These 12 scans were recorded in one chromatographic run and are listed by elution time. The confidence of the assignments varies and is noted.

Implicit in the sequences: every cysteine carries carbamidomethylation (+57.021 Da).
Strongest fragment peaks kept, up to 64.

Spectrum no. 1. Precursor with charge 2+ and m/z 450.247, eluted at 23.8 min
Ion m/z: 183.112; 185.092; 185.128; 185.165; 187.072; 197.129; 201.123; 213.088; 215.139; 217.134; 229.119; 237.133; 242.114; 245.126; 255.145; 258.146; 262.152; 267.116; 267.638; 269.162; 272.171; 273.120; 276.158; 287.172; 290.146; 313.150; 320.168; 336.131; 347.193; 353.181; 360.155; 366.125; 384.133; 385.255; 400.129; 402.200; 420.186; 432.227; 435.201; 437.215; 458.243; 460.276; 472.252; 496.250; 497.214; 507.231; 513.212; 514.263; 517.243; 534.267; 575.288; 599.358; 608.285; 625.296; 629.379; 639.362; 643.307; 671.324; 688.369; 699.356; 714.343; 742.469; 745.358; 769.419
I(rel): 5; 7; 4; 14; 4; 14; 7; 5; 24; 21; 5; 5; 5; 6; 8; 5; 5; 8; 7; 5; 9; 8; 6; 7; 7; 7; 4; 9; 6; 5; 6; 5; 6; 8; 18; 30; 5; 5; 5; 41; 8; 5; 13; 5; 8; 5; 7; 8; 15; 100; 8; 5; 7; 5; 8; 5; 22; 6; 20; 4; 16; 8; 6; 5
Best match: not identified

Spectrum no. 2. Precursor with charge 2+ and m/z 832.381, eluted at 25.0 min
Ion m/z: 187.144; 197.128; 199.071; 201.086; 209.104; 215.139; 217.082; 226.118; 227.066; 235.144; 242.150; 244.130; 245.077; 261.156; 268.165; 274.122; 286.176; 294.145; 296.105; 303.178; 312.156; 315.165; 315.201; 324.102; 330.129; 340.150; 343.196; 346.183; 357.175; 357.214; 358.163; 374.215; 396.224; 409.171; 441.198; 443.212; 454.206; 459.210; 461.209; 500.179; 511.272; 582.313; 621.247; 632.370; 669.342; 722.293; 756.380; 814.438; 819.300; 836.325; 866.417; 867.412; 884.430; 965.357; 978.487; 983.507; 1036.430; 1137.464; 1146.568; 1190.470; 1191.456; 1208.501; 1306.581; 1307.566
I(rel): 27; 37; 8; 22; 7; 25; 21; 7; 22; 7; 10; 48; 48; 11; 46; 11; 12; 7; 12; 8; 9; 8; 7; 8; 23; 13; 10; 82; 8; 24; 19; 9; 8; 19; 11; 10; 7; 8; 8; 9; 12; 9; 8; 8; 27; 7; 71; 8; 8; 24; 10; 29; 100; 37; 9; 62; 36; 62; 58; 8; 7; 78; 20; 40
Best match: EDLCYVQSSAHAQR
Estimated probability: 99%
Residues the ladder does not order: E1-D2, Q13-R14
Assigned peaks:
mz,ion
217.08,a(2)
227.07,b(2)-H2O
245.08,b(2)
303.18,y(2)
315.17,internal VQS
340.15,b(3)-H2O
358.16,b(3)
374.22,y(3)
500.18,b(4)-H2O
511.27,y(4)
582.31,y(5)
669.34,y(6)
756.38,y(7)
866.42,y(8)-H2O
867.41,y(8)-NH3
884.43,y(8)
983.51,y(9)
1146.57,y(10)
1306.58,y(11)

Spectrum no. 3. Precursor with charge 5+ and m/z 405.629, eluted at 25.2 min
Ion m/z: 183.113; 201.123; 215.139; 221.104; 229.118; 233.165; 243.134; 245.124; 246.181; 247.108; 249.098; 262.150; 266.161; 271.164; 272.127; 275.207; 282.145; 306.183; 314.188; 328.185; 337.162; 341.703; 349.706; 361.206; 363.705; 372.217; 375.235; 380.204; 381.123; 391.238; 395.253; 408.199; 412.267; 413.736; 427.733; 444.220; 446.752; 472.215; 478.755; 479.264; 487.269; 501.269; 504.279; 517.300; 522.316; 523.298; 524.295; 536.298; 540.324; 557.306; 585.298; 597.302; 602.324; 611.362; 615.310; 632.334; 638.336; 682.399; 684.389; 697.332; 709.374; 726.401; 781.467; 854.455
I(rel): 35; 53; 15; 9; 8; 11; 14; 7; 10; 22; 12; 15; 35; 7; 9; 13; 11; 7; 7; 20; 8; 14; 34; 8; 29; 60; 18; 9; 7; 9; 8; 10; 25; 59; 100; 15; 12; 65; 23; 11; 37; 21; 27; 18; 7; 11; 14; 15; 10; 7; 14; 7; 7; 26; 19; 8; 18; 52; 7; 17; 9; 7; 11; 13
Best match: no confident match

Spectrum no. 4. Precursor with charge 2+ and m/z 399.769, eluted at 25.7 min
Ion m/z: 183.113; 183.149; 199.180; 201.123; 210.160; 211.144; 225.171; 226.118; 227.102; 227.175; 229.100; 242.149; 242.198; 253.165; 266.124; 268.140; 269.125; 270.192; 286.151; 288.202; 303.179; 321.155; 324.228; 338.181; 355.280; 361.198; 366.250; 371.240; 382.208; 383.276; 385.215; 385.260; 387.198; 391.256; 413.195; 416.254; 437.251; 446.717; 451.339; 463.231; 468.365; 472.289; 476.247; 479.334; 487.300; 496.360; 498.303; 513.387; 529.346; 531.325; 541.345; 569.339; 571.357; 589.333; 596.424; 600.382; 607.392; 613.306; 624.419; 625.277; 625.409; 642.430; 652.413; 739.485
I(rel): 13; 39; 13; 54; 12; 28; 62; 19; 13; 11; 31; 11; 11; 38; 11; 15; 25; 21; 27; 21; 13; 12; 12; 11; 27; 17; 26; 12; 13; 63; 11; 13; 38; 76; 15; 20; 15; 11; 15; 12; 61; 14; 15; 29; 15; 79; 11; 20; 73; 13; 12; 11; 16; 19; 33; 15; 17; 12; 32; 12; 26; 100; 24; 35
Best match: RIAAVLR
Estimated probability: 30%
Assigned peaks:
mz,ion
242.15,internal AAV
242.20,a(2)
253.17,b(2)-NH3
270.19,b(2)
288.20,y(2)
391.26,parent-NH3 2+
529.35,y(5)
596.42,a(6)
607.39,b(6)-NH3
624.42,b(6)
625.41,y(6)-NH3
642.43,y(6)

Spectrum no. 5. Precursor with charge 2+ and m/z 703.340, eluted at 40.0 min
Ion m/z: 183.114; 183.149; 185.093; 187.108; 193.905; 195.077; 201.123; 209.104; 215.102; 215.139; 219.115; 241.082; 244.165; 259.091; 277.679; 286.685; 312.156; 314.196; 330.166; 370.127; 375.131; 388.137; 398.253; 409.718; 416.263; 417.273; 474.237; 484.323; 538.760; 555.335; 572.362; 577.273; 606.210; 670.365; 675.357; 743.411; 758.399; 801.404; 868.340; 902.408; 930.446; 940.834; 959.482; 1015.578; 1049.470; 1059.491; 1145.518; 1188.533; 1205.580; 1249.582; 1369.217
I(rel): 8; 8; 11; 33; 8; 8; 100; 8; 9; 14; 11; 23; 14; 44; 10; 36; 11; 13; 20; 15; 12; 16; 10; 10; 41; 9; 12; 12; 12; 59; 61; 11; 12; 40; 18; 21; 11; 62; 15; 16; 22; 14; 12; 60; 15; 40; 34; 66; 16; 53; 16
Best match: SIEEEMDQLRR
Estimated probability: 95%
Residues the ladder does not order: S1-I2, M6-D7, Q8-R11
Assigned peaks:
mz,ion
183.11,b(2)-H2O
201.12,b(2)
241.08,internal EE-H2O
259.09,internal EE
312.16,b(3)-H2O
314.20,y(2)-NH3
330.17,b(3)
370.13,internal EEE-H2O
375.13,internal MDQ
388.14,internal EEE
398.25,internal QLR
409.72,y(6) 2+
474.24,y(7) 2+
538.76,y(8) 2+
555.34,y(4)-NH3
572.36,y(4)
670.37,y(5)-NH3
801.40,y(6)-NH3
930.45,y(7)-NH3
1059.49,y(8)-NH3
1188.53,y(9)-NH3

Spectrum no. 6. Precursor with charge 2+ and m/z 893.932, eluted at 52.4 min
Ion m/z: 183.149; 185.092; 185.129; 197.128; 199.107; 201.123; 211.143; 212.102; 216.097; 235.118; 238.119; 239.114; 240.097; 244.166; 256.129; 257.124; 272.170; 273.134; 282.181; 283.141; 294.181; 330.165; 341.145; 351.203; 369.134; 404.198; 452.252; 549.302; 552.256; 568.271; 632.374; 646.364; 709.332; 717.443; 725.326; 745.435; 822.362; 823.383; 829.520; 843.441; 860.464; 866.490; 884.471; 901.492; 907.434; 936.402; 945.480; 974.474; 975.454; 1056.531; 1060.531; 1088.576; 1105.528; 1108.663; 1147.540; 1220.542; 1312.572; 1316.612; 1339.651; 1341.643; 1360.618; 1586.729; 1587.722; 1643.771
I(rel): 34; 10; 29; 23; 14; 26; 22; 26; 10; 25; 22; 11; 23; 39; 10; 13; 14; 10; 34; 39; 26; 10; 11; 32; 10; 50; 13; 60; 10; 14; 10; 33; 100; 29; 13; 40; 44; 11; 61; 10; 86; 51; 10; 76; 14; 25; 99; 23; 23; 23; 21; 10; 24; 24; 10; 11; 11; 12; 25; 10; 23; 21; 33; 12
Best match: not identified

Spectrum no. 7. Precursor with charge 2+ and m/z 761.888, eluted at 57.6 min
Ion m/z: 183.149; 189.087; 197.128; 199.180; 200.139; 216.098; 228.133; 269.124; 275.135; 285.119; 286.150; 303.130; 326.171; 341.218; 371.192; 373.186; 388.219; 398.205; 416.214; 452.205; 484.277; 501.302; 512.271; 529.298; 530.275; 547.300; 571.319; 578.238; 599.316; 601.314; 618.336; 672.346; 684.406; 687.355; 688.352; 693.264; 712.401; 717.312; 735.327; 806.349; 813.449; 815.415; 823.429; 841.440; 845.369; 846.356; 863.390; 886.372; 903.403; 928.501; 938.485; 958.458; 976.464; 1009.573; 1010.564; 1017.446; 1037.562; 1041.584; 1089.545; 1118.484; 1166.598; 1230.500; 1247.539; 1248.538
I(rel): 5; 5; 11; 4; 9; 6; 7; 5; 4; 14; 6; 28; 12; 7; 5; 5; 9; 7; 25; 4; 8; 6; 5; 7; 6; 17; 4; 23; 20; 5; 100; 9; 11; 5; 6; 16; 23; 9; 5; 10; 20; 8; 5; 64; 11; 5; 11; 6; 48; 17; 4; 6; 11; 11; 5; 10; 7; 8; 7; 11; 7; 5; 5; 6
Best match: unassigned

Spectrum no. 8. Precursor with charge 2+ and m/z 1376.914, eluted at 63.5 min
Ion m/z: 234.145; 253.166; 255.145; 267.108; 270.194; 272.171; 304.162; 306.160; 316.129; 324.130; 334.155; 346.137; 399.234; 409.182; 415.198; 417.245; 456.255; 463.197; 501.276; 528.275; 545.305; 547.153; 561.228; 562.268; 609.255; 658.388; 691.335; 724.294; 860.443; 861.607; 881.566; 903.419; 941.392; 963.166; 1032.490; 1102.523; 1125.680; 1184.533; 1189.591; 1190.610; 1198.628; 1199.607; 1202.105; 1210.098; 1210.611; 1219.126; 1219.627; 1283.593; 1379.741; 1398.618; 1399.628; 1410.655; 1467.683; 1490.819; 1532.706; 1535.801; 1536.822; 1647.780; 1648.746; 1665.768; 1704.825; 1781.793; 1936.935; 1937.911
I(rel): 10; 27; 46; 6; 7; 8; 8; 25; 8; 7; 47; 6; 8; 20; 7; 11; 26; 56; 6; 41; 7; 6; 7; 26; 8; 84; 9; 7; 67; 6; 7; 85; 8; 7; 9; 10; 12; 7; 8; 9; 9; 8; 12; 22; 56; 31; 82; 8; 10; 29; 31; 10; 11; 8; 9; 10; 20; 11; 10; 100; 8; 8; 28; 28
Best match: no reliable match

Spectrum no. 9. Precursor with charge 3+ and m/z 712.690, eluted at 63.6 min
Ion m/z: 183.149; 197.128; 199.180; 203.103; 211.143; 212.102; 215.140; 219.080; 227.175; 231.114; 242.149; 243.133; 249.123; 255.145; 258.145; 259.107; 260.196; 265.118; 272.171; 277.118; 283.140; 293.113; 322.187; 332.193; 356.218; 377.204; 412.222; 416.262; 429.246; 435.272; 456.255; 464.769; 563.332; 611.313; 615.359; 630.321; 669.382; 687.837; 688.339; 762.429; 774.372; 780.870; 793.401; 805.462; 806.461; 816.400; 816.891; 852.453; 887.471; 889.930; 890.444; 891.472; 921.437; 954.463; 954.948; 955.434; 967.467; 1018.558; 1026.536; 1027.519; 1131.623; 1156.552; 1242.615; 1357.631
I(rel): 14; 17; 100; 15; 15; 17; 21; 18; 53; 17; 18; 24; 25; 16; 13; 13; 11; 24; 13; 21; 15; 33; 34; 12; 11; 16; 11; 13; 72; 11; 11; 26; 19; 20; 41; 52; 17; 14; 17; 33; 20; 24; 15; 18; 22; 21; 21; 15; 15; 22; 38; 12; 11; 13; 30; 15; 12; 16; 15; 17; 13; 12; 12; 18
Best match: unknown

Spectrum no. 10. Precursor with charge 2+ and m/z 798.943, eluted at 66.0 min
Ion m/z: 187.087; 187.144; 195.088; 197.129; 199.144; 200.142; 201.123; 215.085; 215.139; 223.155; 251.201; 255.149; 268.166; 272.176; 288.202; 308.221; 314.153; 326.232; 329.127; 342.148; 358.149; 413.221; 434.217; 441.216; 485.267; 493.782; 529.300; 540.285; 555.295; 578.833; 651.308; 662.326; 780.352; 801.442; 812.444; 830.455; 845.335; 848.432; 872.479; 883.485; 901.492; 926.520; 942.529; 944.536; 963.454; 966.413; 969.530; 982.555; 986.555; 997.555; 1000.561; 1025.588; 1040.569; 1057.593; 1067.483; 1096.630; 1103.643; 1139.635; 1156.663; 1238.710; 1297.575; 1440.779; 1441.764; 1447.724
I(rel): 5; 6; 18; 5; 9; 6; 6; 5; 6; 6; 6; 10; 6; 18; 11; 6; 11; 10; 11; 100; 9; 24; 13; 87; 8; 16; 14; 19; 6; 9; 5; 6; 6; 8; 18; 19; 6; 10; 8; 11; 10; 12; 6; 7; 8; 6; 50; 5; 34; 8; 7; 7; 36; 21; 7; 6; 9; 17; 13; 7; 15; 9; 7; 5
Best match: VSTAAAAPLMLDALPR
Estimated probability: 50%
Also possible: PAFPAAAERRNAVAR 5%
More than one peptide fits the precursor and some of the fragments.
Assigned peaks for the leading candidate:
mz,ion
255.15,y(2)-NH3
272.18,y(2)
1025.59,y(9)
1096.63,y(10)
1238.71,y(12)

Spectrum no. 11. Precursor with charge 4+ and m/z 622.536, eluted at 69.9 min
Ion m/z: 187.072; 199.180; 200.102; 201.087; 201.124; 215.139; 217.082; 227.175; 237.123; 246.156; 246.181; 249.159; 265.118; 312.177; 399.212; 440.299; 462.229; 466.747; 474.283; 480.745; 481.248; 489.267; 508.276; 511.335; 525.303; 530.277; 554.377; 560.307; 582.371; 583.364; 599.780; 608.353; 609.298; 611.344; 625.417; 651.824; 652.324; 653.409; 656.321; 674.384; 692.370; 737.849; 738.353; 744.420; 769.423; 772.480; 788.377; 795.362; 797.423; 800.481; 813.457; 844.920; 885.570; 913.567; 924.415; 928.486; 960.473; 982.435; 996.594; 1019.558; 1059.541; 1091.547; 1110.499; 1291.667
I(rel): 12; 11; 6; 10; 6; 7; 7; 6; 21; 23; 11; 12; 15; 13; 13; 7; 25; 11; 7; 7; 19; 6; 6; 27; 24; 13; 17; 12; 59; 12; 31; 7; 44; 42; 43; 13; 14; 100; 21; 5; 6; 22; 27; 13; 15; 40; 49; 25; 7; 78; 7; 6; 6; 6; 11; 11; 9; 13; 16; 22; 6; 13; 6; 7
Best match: unknown

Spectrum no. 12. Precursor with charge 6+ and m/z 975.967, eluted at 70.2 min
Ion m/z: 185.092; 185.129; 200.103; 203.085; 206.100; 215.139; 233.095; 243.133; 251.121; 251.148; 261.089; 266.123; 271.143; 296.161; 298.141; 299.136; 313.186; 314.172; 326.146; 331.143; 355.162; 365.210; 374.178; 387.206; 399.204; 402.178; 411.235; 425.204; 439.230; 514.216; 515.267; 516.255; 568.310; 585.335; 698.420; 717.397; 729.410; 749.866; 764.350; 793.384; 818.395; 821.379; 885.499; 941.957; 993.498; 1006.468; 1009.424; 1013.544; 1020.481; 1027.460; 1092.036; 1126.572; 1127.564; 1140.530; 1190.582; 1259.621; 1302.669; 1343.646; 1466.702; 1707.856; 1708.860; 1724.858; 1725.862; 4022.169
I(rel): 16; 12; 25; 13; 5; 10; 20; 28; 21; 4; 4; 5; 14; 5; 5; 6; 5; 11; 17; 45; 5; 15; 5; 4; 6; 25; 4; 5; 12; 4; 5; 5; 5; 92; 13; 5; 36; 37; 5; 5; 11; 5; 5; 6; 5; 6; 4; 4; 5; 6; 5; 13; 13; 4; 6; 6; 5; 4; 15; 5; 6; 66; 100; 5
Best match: none found

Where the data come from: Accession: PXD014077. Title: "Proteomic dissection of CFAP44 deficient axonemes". Sample organism: Leishmania mexicana MHOM/GT/2001/U1103. Promastigotes extracted with 1% octylglucoside, then 1M NaCl; flagellar skeletons purified by sucrose gradient centrifugation; FASP tryptic digestion; LC-MS/MS on Q Exactive; label-free quantitation (SINQ). Experimental condition: strain: MHOM/GT/2001/U1103 Cas9 T7; material: flagellar skeletons (axonemes) of promastigotes; genotype: parental (Cas9 T7); extract: detergent- and salt-insoluble flagellar skeleton fraction. Digestion was done with trypsin. For these measurements the instrument was Q Exactive and fragmentation was done by HCD.